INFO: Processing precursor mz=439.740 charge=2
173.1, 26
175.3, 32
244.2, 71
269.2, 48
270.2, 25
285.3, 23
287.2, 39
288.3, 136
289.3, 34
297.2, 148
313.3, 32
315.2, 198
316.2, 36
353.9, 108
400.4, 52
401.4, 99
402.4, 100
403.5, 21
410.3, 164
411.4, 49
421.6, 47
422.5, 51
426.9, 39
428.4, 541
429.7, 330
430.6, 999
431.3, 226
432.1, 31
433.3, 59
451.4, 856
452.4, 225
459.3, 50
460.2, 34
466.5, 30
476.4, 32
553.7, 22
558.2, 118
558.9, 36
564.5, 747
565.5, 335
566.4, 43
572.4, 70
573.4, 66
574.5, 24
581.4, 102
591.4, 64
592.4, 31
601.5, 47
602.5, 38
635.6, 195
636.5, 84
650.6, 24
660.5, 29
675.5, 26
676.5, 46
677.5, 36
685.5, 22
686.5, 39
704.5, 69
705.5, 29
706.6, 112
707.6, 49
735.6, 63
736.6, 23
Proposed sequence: GDAAIYLR
Conf.: almost certain
Explained intensity: 71%
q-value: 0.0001
Measured neutral mass: 877.465 Da
Peak assignments:
173.1, 26 (b2)
175.3, 32 (y1)
244.2, 71 (b3)
269.2, 48 (unassigned)
270.2, 25 (unassigned)
285.3, 23 (unassigned)
287.2, 39 (unassigned)
288.3, 136 (y2)
289.3, 34 (unassigned)
297.2, 148 (b4-H2O)
313.3, 32 (unassigned)
315.2, 198 (b4)
316.2, 36 (unassigned)
353.9, 108 (y6++)
400.4, 52 (a5)
401.4, 99 (unassigned)
402.4, 100 (y7-H2O++)
403.5, 21 (unassigned)
410.3, 164 (b5-H2O)
411.4, 49 (unassigned)
421.6, 47 (unassigned)
422.5, 51 (unassigned)
426.9, 39 (unassigned)
428.4, 541 (b5)
429.7, 330 (unassigned)
430.6, 999 (precursor-H2O++)
431.3, 226 (unassigned)
432.1, 31 (unassigned)
433.3, 59 (unassigned)
451.4, 856 (y3)
452.4, 225 (y3 M+1)
459.3, 50 (unassigned)
460.2, 34 (unassigned)
466.5, 30 (unassigned)
476.4, 32 (unassigned)
553.7, 22 (unassigned)
558.2, 118 (unassigned)
558.9, 36 (unassigned)
564.5, 747 (y4)
565.5, 335 (y4 M+1)
566.4, 43 (unassigned)
572.4, 70 (unassigned)
573.4, 66 (unassigned)
574.5, 24 (unassigned)
581.4, 102 (unassigned)
591.4, 64 (b6)
592.4, 31 (b6 M+1)
601.5, 47 (unassigned)
602.5, 38 (unassigned)
635.6, 195 (y5)
636.5, 84 (y5 M+1)
650.6, 24 (unassigned)
660.5, 29 (unassigned)
675.5, 26 (unassigned)
676.5, 46 (unassigned)
677.5, 36 (unassigned)
685.5, 22 (unassigned)
686.5, 39 (b7-H2O)
704.5, 69 (b7)
705.5, 29 (b7 M+1)
706.6, 112 (y6)
707.6, 49 (y6 M+1)
735.6, 63 (unassigned)
736.6, 23 (unassigned)

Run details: Derived from Selaginella moellendorffii. Sample details: run type: fraction series; material: green tissue; extract: native protein extract, size exclusion chromatography; fraction: SEC fraction 26. The protease here was trypsin. Spectra were acquired on Orbitrap Fusion Lumos. Low-resolution MS/MS; allow 0.5 m/z on fragment masses.